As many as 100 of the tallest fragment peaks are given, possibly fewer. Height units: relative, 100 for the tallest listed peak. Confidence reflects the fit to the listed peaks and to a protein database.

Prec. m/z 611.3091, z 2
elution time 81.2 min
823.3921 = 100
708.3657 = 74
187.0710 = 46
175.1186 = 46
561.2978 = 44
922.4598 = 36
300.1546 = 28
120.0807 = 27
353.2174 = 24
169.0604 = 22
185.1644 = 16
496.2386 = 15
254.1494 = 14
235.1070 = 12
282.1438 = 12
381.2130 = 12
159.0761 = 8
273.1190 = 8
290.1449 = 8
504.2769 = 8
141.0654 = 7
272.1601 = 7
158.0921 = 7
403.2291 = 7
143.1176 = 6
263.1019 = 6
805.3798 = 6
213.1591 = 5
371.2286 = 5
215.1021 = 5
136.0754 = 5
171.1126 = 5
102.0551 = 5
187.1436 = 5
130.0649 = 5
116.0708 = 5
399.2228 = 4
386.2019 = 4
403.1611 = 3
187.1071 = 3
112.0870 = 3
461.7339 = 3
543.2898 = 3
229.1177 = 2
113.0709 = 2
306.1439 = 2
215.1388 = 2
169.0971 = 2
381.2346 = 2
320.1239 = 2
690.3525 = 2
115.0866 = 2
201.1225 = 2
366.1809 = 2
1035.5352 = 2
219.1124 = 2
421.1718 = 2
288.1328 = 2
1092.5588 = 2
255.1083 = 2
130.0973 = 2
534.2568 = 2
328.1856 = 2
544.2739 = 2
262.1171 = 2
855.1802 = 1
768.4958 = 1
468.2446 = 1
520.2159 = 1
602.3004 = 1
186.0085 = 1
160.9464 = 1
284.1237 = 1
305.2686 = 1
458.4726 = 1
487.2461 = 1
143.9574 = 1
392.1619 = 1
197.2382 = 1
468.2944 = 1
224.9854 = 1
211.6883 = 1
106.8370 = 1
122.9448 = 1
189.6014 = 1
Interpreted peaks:
175.12	y1 +R
290.14	y2 +D
403.23	y3 +L
504.28	y4 +T
561.30	y5 +G
708.37	y6 +F
823.39	y7 +D
922.46	y8 +V
461.73	y8²⁺
1035.54	y9 +L
1092.56	y10 +G
187.07	b2 +EG
300.15	b3 +L
399.22	b4 +V
158.09	y1-NH3
273.12	y2-NH3
386.20	y3-NH3
487.25	y4-NH3
543.29	y5-H2O
544.27	y5-NH3
690.35	y6-H2O
805.38	y7-H2O
169.06	b2-H2O
282.14	b3-H2O
381.21	b4-H2O
496.24	b5-H2O
102.06	a1
159.08	a2
272.16	a3
371.23	a4
602.30	prec-H2O²⁺
143.12	int GL-CO
171.11	int GL
185.16	int LV-CO
187.11	int VD-CO
187.14	int TL-CO
201.12	int LD-CO
213.16	int LV
215.10	int VD
215.14	int TL
229.12	int LD
235.11	int DF-CO
263.10	int DF
288.13	int FGT-H2O
306.14	int FGT
320.12	int DFG
328.19	int LVD
421.17	int DFGT
112.09	R-NH3 immonium
120.08	F immonium
Assignment: EGLVDFGTLDR (almost certain, 99%)
Theoretical neutral mass: 1220.6037 Da; Intensity explained: 86%; Cleavages seen: 10 of 10; Residues whose order the peaks leave open: none

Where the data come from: Source species: Brugia malayi. The sample: material: whole worms; time: adult female; treatment: PNGase F deglycosylation in 18O water; extract: total tryptic peptides (no enrichment). Proteolytic enzyme: trypsin. Instrument: Q Exactive; fragmentation: HCD.